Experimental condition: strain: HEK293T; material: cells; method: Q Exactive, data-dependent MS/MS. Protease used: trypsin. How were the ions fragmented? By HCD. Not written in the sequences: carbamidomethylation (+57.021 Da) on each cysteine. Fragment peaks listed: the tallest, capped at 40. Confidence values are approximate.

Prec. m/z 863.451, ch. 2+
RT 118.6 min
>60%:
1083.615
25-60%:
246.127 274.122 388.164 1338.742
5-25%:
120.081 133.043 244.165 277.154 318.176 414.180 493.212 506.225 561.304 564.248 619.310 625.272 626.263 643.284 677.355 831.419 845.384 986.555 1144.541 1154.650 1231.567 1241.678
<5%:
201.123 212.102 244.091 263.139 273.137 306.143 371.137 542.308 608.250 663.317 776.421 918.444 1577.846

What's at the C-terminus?
Arginine (R).

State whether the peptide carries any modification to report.
No, nothing to report.

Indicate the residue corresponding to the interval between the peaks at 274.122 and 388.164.
Between the peaks lies a gap of 114.042, matching asparagine (N), for which the residue mass is 114.043.

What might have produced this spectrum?
CLNPSAPPLVTSSGVAR (confidence 0.99)

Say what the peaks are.
133.043 a1 | 201.123 int. VT | 212.102 int. NP | 246.127 a2 | 274.122 b2 | 371.137 b3-17 | 388.164 b3 | 542.308 y11^2+ | 625.272 b6-18 | 626.263 b6-17 | 643.284 b6 | 677.355 y7 | 776.421 y8 | 986.555 y10 | 1083.615 y11 | 1154.650 y12 | 1241.678 y13 | 1338.742 y14

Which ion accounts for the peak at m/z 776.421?
For m/z 776.421, the assignment is y8: the last 8 residues (VTSSGVAR), charge 1+.

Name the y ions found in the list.
y7, y8, y10, y11, y12, y13 and y14.